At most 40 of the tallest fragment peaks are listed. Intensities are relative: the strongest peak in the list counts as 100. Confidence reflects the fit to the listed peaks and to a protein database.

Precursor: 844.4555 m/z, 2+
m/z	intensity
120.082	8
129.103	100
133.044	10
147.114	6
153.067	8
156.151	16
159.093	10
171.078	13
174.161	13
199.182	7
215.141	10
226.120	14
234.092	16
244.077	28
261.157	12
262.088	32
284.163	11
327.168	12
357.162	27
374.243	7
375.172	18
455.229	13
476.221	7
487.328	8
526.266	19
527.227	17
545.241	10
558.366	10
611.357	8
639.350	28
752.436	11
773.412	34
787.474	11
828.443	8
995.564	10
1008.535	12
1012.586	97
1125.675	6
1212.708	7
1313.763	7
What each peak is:
| m/z | ion |
|---|---|
| 147.114 | y1 +K |
| 261.157 | y2 +N |
| 374.243 | y3 +L |
| 487.328 | y4 +L |
| 558.366 | y5 +A |
| 787.474 | y7 +TQ |
| 1012.586 | y9 +PQ |
| 1125.675 | y10 +I |
| 1212.708 | y11 +S |
| 1313.763 | y12 +T |
| 262.088 | b2 +C(+57.02)T |
| 375.172 | b3 +L |
| 476.221 | b4 +T |
| 129.103 | y1-H2O |
| 995.564 | y9-NH3 |
| 244.077 | b2-H2O |
| 357.162 | b3-H2O |
| 545.241 | b5-H2O |
| 133.044 | a1 |
| 234.092 | a2 |
| 215.141 | internal TL |
| 226.120 | internal PQ |
| 327.168 | internal PQT |
| 455.229 | internal PQTQ |
| 526.266 | internal PQTQA |
| 639.350 | internal PQTQAL |
Candidate peptides:
* C(+57.02)TLTSIPQTQALLNK	high, 99%
Modified residues: carbamidomethylation on C1; Molecular formula: C72H126N20O24S; Intensity explained: 75%; Bonds covered: 11 of 14; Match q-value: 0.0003; Species: Homo sapiens; Stretches of unproven order: C1-T2, P7-Q8, T9-Q10

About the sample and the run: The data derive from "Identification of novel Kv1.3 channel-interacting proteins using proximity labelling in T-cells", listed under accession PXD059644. The sample analysed here came from Homo sapiens. Proximity-labelling proteomics to find proteins interacting with the Kv1.3 potassium channel in Jurkat T cells. TurboID was fused to the N or C terminus of Kv1.3, or to a C-terminal fusion lacking the PDZ-binding motif, and stably expressed. Biotinylated proteins (streptavidin pull-down) and whole-cell proteomes were compared with untransduced control cells (n=3 per group). The sample: strain: Jurkat clone E6-1; material: cells; medium: RPMI-1640 with 10% FBS. Proteolysis: trypsin. The mass spectrometer used for acquisition was Q Exactive. Multiply charged fragments may be listed at their singly charged m/z, since the data were charge-deconvoluted.